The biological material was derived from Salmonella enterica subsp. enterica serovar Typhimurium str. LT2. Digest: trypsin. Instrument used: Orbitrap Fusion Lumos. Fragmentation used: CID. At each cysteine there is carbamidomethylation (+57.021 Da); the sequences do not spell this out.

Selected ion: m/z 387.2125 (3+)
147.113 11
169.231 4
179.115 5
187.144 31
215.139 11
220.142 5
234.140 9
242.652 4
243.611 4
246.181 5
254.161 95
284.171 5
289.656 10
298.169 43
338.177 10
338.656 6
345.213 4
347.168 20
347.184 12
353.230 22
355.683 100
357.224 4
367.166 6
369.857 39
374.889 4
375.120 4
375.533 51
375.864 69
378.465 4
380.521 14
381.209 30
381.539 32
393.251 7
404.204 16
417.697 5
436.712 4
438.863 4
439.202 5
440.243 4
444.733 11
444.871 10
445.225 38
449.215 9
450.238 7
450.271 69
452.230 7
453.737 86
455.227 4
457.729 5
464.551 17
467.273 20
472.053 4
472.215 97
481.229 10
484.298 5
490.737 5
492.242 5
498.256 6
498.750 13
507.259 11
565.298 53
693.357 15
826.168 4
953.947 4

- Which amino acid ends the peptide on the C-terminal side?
  It is lysine (K).

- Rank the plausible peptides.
  RPVNQDGFVK (prob. 0.99)

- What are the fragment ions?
  355.683 (b6^2); 254.161 (b2); 453.737 (y8^2); 450.271 (y4); 565.298 (y5); 298.169 (b5^2); 445.225 (y8-NH3^2); 381.539 (parent-NH3^3); 381.209 (parent-H2O^3); 353.230 (b3); 467.273 (b4); 347.168 (b6-NH3^2); 404.204 (y7^2); 693.357 (y6); 498.750 (b9-NH3^2); 347.184 (y6^2); 147.113 (y1); 507.259 (b9^2); 444.733 (y8-H2O^2); 338.177 (y6-H2O^2); 289.656 (b5-NH3^2); 449.215 (b8-NH3^2); 234.140 (b4^2); 393.251 (y3); 498.256 (b9-H2O^2); 246.181 (y2); 457.729 (b8^2)

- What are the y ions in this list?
  y1, y2, y3, y4, y5, y6, y7 and y8.

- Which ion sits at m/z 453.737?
  You are looking at y8^2 at m/z 453.737, which corresponds to the last 8 residues (VNQDGFVK), charge 2+.